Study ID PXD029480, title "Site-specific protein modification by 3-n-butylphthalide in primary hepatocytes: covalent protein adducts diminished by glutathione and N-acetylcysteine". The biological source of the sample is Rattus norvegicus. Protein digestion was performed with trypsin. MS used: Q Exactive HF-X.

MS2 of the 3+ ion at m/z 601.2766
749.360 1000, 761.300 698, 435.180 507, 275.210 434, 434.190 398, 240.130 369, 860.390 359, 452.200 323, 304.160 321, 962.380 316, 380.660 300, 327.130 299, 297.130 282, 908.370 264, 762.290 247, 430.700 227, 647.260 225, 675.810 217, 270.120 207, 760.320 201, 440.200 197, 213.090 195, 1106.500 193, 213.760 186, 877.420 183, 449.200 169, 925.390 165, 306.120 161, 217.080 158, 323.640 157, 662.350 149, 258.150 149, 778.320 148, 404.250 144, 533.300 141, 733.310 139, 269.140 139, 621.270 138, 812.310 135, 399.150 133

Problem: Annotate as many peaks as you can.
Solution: 275.21 y2 +KK, 404.25 y3 +E, 533.30 y4 +E, 749.36 y6 +SE, 877.42 y7 +Q, 675.81 y11^2, 452.20 b3 +QWH, 778.32 b6 +PDN, 925.39 b7 +F, 258.15 y4-H2O^2, 860.39 y7-NH3, 430.70 y7-NH3^2, 297.13 b2-H2O, 434.19 b3-H2O, 435.18 b3-NH3, 647.26 b5-NH3, 323.64 b5-H2O^2, 760.32 b6-H2O, 761.30 b6-NH3, 380.66 b6-H2O^2, 908.37 b7-NH3, 217.08 int. SE, 327.13 int. PDN

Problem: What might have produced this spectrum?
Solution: QWHPDNFQSEEEKK
Match confidence: confident
Could also be: -

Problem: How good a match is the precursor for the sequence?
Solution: Calculation gives m/z 601.2762, hence an error of +0.7 ppm.

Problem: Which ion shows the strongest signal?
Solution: m/z: 749.360 | Ion: y6 | Description: the last 6 residues (SEEEKK), charge 1+

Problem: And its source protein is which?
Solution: DnaJ homolog subfamily C member 3 (Dnajc3, Q9R0T3), residues 420 to 433.